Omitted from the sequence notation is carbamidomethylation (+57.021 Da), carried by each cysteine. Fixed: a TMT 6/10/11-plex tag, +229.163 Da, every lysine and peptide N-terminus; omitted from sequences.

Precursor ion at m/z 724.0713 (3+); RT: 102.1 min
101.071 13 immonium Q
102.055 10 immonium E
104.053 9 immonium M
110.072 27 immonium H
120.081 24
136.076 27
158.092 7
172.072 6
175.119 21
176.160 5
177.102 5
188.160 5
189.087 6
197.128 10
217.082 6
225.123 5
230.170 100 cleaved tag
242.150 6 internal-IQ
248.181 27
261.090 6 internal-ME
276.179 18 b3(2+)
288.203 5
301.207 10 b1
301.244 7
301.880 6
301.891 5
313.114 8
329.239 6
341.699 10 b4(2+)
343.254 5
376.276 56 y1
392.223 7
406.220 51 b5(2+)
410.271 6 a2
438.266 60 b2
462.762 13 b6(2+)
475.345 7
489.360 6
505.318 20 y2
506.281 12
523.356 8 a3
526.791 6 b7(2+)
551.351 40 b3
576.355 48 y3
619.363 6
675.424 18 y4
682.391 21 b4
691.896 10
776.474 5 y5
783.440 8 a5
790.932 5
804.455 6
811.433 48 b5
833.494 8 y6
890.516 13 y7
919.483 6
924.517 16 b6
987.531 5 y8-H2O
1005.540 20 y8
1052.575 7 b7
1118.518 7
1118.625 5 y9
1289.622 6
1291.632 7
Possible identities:
- AHIMEIQLN(+0.98)GGTVAEK (99%)
Formula: C89[13C]8H162N22[15N]2O29S
Monoisotopic mass: 2169.1869 Da
Error: +2.4 ppm
Matched intensity: 71%
Bonds covered: 15 of 15
Taxon: Mus musculus

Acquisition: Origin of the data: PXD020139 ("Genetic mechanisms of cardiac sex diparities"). Organism(s): Mus musculus. Experimental condition: material: heart; mixed conditions: sexes and strains or genotypes in one TMT set; fraction: 3. Protease for the digest: trypsin. The instrument in this experiment was Q Exactive HF; ions were fragmented by HCD.